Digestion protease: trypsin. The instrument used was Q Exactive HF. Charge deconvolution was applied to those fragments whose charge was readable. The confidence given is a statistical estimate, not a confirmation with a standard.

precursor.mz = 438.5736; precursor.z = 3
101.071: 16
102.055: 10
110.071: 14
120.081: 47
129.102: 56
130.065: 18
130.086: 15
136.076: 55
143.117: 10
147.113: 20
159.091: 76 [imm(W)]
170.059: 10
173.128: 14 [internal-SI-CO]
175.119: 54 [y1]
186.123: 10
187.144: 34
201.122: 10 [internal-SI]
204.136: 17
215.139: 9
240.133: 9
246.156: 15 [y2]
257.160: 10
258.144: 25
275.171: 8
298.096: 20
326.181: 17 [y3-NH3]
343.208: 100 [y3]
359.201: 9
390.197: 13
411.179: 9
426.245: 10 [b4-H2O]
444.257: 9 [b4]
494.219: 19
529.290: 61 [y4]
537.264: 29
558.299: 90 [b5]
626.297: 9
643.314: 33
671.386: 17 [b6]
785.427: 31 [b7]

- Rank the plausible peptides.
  {"RSISNLNWPAR": "99%"}

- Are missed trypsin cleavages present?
  Count: 1. Location: after R1.